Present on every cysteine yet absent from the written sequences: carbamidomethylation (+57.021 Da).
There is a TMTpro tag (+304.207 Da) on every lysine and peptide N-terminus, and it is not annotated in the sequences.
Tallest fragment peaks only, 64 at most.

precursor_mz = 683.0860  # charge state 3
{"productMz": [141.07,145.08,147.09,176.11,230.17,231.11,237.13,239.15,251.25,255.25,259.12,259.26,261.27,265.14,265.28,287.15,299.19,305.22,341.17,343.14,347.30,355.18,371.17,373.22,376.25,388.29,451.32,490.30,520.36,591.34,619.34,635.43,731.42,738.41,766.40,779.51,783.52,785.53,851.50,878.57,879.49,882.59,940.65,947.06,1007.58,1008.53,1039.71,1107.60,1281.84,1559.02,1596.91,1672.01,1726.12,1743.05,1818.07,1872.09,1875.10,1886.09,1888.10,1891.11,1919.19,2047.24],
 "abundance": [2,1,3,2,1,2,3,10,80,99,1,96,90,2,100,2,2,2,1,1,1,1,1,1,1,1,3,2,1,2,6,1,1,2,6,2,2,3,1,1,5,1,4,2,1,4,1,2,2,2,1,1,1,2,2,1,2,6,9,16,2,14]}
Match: ANEFLEVGKK
Assignment confidence: 0.90
Chemical formula: C75[13C]21H158N16[15N]6O25
Monoisotopic mass: 2046.2295 Da
Error: +3.2 ppm
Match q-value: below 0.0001
Taxon: Cricetulus griseus
Measured neutral mass: 2046.236 Da
Residues whose order the peaks leave open: G8-K9
Peak annotations: 376.25 = b1; 451.32 = y1; 490.30 = b2; 520.36 = y4(2+); 591.34 = a3; 619.34 = b3; 738.41 = a4; 766.40 = b4; 851.50 = a5; 879.49 = b5; 940.65 = y3; 1008.53 = b6; 1039.71 = y4; 1107.60 = b7; 1281.84 = y6; 1596.91 = b9; 1672.01 = y9; 2047.24 = p

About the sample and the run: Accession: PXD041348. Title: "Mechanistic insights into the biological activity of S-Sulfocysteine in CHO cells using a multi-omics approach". The sample derives from Cricetulus griseus. Conditions of this sample: run type: fraction series; strain: CHO-K1 GS; material: cells; extract: tryptic peptides, high pH reversed-phase fraction; fraction: fraction 3. Proteins were cut into peptides with trypsin. The spectra were recorded on timsTOF Pro.